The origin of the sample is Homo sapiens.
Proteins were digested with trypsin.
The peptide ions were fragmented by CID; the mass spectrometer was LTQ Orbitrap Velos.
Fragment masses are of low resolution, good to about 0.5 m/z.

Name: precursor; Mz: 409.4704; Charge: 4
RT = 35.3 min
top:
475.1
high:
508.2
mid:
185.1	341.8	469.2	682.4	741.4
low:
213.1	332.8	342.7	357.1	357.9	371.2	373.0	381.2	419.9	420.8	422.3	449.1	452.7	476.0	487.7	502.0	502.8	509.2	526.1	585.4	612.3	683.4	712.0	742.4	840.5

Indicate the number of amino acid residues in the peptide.
It has 12 residues.

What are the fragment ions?
mz,ion
422.3,y3 +FKK
682.4,y5 +PY
341.8,y5²⁺
420.8,y9³⁺
475.1,y10³⁺ +Y
508.2,y11³⁺ +V
213.1,b2 +IV
185.1,a2
683.4,y5 iso1

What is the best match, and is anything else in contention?
IVYREYEPYFKK
ID confidence: very high
Alternatives: none

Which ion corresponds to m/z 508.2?
Peak m/z 508.2 -> y11³⁺: the last 11 residues (VYREYEPYFKK), charge 3+.

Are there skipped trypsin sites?
No cut occurred after R4 and K11, so the count is 2.

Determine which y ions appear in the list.
y3, y5, y9, y10 and y11.